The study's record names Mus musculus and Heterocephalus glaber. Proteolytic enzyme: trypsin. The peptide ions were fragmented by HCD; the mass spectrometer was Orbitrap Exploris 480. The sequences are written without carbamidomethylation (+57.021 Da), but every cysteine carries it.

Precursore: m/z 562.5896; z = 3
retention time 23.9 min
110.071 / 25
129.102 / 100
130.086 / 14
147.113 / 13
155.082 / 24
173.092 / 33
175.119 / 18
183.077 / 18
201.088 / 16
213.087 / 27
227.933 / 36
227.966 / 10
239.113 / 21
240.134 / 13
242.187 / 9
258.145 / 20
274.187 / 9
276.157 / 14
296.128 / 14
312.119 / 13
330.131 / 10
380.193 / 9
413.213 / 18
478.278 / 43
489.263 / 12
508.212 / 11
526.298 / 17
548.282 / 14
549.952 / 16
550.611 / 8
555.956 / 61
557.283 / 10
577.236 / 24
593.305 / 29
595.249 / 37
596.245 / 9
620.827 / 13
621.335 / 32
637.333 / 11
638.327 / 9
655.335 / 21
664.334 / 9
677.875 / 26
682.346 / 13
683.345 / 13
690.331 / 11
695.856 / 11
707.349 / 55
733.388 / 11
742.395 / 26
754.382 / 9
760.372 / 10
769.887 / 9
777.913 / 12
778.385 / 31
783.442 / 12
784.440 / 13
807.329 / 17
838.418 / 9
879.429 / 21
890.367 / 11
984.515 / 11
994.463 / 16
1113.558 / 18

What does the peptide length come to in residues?
A total of 16 residues.

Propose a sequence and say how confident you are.
HTGPN(deam)SPDTANDGFVR
Confidence: very likely, 95%

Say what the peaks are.
110.071 -> immonium H, 175.119 -> y1, 239.113 -> b2, 274.187 -> y2, 478.278 -> y4, 508.212 -> b5, 577.236 -> b6-H2O, 593.305 -> y5, 595.249 -> b6, 690.331 -> y6-NH3, 707.349 -> y6, 760.372 -> y7-H2O, 778.385 -> y7, 807.329 -> b8, 879.429 -> y8, 890.367 -> b9-H2O, 994.463 -> y9